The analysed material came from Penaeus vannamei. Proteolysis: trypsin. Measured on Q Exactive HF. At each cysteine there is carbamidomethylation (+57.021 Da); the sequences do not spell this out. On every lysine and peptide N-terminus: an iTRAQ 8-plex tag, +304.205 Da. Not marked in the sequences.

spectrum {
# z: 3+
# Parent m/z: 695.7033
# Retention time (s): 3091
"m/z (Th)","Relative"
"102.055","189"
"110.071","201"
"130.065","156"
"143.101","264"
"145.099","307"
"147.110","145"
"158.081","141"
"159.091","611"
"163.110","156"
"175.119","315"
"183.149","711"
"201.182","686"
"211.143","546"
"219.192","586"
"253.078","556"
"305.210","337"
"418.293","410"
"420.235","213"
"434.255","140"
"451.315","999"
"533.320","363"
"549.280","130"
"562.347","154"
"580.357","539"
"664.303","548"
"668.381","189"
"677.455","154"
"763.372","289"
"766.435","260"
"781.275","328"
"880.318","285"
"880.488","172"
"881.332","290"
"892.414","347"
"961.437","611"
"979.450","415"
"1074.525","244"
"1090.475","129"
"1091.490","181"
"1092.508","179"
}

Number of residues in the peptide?
12 residues in total.

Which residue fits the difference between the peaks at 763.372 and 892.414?
For a gap of 129.042, the match is glutamate (E), with residue mass 129.043.

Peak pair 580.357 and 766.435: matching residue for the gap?
Subtraction gives 186.078, which matches the residue mass of tryptophan (W) (186.079).

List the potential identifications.
EN(deam)DVESILNWEK, 99%

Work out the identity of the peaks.
y1 +K = 451.315, y2 +E = 580.357, y3 +W = 766.435, b1 +E = 434.255, b2 +N(deam) = 549.280, b3 +D = 664.303, b4 +V = 763.372, b5 +E = 892.414, b6 +S = 979.450, y2-18 = 562.347, b6-18 = 961.437, b7-18 = 1074.525, E immonium = 102.055, W immonium = 159.091, intact tag = 305.210

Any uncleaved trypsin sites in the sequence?
No site was missed.

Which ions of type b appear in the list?
b1, b2, b3, b4, b5 and b6.

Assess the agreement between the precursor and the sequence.
m/z calculated: 695.7035. Resulting error: -0.3 ppm.

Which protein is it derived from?
Iron regulatory protein 1-like protein (C7M84_013304, A0A423SWK1), residues 61 to 72.